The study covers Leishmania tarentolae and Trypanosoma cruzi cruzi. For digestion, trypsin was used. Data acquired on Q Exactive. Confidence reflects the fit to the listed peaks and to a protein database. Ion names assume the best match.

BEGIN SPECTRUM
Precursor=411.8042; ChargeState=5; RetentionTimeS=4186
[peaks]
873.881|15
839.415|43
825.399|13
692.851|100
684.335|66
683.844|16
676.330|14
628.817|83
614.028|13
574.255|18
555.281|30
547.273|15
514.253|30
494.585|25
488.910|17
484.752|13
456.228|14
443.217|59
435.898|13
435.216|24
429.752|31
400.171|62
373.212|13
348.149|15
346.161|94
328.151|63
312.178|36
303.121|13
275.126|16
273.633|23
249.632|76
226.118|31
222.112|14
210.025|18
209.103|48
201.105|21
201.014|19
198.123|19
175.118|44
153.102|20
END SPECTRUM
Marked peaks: {"175.118": "y1", "198.123": "int. PQ-CO", "209.103": "b2", "222.112": "b4++", "226.118": "int. PQ", "275.126": "int. HH", "312.178": "y2", "328.151": "b3-H2O", "346.161": "b3", "443.217": "b4", "494.585": "y12+++", "514.253": "y4", "555.281": "y9++", "574.255": "b5", "628.817": "y10++", "683.844": "y11-H2O++", "684.335": "y11-NH3++", "692.851": "y11++", "839.415": "y7"}
Peptide call: AHHPMPQFNRPEVAMHR (0.99)
PTMs: none | Calculated monoisotopic mass: 2053.9839 Da | Share of listed intensity explained: 64% | Bonds covered: 11 of 16 | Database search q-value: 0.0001 | Precursor neutral mass: 2053.985 Da